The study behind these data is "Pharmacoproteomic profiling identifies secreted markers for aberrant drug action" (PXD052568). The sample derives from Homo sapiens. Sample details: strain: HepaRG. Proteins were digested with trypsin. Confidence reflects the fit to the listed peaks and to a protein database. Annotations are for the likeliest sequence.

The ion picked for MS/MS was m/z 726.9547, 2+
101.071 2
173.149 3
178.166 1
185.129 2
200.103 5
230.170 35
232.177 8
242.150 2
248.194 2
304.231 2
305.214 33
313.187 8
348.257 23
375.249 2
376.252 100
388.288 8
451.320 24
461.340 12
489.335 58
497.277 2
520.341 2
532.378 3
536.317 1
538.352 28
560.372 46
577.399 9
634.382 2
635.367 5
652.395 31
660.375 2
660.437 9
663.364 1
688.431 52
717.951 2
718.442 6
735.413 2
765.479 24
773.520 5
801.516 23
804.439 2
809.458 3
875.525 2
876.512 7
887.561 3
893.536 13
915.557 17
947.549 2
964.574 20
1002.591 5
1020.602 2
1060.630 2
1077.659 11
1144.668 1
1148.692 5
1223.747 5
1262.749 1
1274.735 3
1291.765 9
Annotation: 101.071 immonium Q, 185.129 IA internal, 200.103 AQ internal, 242.150 QL internal, 305.214 cleaved tag, 313.187 IAQ internal, 348.257 a1, 376.252 b1, 451.320 y1, 461.340 a2, 489.335 b2, 520.341 y2-H2O, 532.378 a3, 538.352 y2, 560.372 b3, 634.382 y3-H2O, 635.367 y3-NH3, 652.395 y3, 660.437 a4, 688.431 b4, 717.951 prec-H2O 2+, 718.442 prec-NH3 2+, 765.479 y4, 773.520 a5, 801.516 b5, 875.525 y5-H2O, 876.512 y5-NH3, 887.561 a6, 893.536 y5, 915.557 b6, 947.549 y6-NH3, 964.574 y6, 1002.591 b7, 1060.630 y7-NH3, 1077.659 y7
Possible peptides: {"(+304.21)-AIAQLNSK(+304.21)": "99%"}
Mods: a TMTpro tag on the N-terminus and a TMTpro tag on K8
Elemental formula: C52[13C]14H115N13[15N]4O18
Theoretical neutral mass: 1451.8957 Da
Precursor mass error: -0.6 ppm
From protein: Neprilysin (MME, P08473)